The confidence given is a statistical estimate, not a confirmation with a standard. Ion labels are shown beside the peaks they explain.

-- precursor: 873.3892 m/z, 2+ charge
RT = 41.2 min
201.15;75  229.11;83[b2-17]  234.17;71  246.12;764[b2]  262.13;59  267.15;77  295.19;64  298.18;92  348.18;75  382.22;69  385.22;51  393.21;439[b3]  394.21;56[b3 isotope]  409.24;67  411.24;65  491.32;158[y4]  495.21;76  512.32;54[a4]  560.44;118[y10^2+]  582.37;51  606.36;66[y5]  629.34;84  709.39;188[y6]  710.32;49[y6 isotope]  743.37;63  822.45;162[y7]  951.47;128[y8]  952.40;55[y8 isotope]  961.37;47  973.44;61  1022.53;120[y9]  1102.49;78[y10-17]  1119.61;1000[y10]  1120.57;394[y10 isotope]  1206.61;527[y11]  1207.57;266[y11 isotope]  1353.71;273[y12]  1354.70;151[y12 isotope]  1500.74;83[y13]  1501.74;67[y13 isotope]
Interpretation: MNFFSPAEICDNMVK
Probability: 0.98
Backbone bonds with an ion: 10 of 14 | Neutral mass: 1744.764 Da | Stretches of unproven order: M1-N2, N12-K15

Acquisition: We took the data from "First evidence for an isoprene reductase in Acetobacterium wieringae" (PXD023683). Conditions of this sample: organism: enrichment culture (Acetobacterium wieringae and Comamonas sp.); material: cells; medium: H2/bicarbonate minimal medium; treatment: isoprene; time: 10 days. The enzyme used for digestion was trypsin. Which instrument and fragmentation? Orbitrap Fusion Lumos and HCD. The fragment scans are low resolution (about ±0.5 m/z).